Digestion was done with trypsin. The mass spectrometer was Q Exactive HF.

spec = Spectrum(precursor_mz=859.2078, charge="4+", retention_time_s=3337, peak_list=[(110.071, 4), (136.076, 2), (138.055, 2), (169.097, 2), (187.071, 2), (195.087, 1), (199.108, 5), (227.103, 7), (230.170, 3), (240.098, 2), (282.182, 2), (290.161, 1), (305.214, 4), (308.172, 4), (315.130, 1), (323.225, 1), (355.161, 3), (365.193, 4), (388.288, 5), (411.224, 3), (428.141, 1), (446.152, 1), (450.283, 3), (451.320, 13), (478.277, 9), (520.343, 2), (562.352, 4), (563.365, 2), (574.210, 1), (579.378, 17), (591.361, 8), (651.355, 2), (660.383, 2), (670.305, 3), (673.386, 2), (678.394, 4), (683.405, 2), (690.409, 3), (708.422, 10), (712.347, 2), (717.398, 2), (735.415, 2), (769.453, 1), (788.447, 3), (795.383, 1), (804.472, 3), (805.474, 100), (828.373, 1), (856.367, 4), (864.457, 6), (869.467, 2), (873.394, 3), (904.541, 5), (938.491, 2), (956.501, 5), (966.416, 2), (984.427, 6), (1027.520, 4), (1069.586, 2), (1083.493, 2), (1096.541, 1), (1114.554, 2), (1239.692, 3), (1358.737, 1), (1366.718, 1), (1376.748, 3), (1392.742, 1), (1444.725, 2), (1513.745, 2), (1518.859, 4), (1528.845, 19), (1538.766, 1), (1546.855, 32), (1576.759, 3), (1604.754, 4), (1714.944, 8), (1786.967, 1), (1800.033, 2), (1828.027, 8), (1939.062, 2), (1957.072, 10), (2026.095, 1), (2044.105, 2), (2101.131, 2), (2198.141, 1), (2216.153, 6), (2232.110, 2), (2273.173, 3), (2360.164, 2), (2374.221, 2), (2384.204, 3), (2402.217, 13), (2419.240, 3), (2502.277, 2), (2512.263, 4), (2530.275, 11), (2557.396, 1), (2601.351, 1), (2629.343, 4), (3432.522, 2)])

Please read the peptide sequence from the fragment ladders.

The 4+ precursor at m/z 859.2078 corresponds to a neutral mass of 3432.802 Da.

y ions: C-terminus first, starting mass water plus a proton (19.018):
y1 451.320: +432.302 = K(+304.21)
y2 579.378: +128.058 = Q
y3 708.422: +129.044 = E
y4 805.474: +97.052 = P
y5 904.541: +99.067 = V
Subtract the last y ion from the whole peptide (MH+): 2529.27 = unidentified residues

The b-ion series, read from the N-terminus, with a start of 1.007 (one proton):
b? 308.172: +307.165 = unidentified residues
b? 365.193: +57.021 = G
b? 478.277: +113.084 = L/I
b? 591.361: +113.084 = L/I
b? 678.394: +87.033 = S
b? 735.415: +57.021 = G
b? 864.457: +129.042 = E
b? 1027.520: +163.063 = Y
b? 1114.554: +87.034 = S
b? 1546.855: +432.301 = K(+304.21)
b? 1714.944: +168.089 = a gap, perhaps A + P
b? 1828.027: +113.083 = L/I
b? 1957.072: +129.045 = E
b? 2044.105: +87.033 = S
b? 2101.131: +57.026 = G
b? 2216.153: +115.022 = D
b? 2273.173: +57.020 = G
b? 2402.217: +129.044 = E
b? 2530.275: +128.058 = Q
b? 2629.343: +99.068 = V

From these steps alone: [gap 307.165]GLLSGEYSK[TMTpro][gap 168.089]LESGDGEQVPEQK[TMTpro]. Read L as L or I.

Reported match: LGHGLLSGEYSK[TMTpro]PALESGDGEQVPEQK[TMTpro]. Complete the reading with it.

LGH weighs 307.164, for the gap of 307.165.
PA weighs 168.090, for the gap of 168.089.
The whole peptide comes to 3432.802 Da, against 3432.802 measured.

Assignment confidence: 0.99
Matched peaks:
y1 451.320
y2 579.378
y3 708.422
y4 805.474
y5 904.541
b3 308.172
b4 365.193
b5 478.277
b6 591.361
b7 678.394
b8 735.415
b9 864.457
b10 1027.520
b11 1114.554
b12 1546.855
b14 1714.944
b15 1828.027
b16 1957.072
b17 2044.105
b18 2101.131
b19 2216.153
b20 2273.173
b21 2402.217
b22 2530.275
b23 2629.343
y2-NH3 562.352
y3-H2O 690.409
y4-NH3 788.447
y12-NH3++ 795.383
b3-H2O 290.161
b7-H2O 660.383
b8-H2O 717.398
b11-H2O 1096.541
b12-H2O 1528.845
b16-H2O 1939.062
b17-H2O 2026.095
b19-H2O 2198.141
b21-H2O 2384.204
b22-H2O 2512.263
a5 450.283
a6 563.365
a12 1518.859
a15 1800.033
a21 2374.221
a22 2502.277
a23 2601.351
int(PA) 169.097
int(GE) 187.071
int(GH) 195.087
int(PE-CO) 199.108
int(PE) 227.103
int(PAL) 282.182
int(GEQ) 315.130
int(PEQ) 355.161
int(PALE) 411.224
int(SK[TMTpro]) 520.343
int(YSK[TMTpro]) 683.405
immonium H 110.071
immonium Y 136.076
tag ion 305.214